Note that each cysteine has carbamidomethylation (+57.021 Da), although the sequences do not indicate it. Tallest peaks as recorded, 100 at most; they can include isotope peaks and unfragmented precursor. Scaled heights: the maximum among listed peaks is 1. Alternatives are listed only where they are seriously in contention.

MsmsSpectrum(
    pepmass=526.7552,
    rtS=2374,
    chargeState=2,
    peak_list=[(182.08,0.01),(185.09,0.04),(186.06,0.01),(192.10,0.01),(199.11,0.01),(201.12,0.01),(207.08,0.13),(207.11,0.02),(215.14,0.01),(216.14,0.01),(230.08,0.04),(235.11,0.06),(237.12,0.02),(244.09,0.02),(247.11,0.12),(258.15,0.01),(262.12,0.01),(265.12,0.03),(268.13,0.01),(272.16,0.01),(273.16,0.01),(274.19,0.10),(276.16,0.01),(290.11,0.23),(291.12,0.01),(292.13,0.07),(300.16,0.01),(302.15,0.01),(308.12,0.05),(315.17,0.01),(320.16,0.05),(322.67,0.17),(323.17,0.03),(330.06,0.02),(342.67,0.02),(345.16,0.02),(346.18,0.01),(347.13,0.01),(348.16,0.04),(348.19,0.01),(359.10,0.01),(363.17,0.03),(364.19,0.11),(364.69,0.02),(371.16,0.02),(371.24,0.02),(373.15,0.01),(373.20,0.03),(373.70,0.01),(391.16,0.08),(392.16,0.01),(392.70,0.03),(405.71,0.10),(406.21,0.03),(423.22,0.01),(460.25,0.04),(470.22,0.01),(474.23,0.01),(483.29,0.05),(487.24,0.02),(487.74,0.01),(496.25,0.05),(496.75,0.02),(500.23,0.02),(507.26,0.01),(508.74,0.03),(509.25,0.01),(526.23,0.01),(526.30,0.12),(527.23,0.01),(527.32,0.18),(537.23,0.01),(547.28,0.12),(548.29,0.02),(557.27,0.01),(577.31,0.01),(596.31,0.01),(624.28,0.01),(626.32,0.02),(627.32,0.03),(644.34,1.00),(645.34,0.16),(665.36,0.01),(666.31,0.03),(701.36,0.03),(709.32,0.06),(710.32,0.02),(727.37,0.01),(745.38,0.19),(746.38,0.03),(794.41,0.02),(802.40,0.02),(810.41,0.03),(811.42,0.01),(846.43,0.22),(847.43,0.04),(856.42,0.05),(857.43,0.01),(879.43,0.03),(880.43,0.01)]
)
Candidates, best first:
- (+43.01)-YTTPSGEVR (prob. 0.99)
Molecular formula: C44H69N13O17; Error: +2.3 ppm; Bonds covered: 6 of 8; Order not fixed by the main ion series: G6-E7, V8-R9
Fragment ions:
644.34 y6
290.11 b2-H2O
846.43 y8
745.38 y7
322.67 y6++
645.34 y6 iso1
207.08 b1
547.28 y5
364.19 y7-H2O++
274.19 y2
391.16 b3-H2O
308.12 b2
847.43 y8 iso1
460.25 y4
185.09 internal-PS
746.38 y7 iso1
373.20 y7++
323.17 y6++ iso1
627.32 y6-NH3
371.16 internal-PSGE
626.32 y6-H2O
548.29 y5 iso1
364.69 y7-H2O++ iso1
291.12 b2-H2O iso1
392.16 b3-H2O iso1
199.11 internal-TP
470.22 internal-PSGEV
373.70 y7++ iso1
300.16 internal-TTP
727.37 y7-H2O

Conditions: In terms of species, the sample is from Homo sapiens. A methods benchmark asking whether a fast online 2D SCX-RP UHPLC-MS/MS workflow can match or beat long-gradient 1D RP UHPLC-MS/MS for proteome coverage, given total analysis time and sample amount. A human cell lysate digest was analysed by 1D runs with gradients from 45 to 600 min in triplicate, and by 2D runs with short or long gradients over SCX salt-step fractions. Sample details: run type: fraction series; material: cell lysate tryptic digest; method: 2D SCX-RP UHPLC-MS/MS, short gradients; fraction: SCX flow-through. Proteins were proteolysed with trypsin. Frag. method: HCD.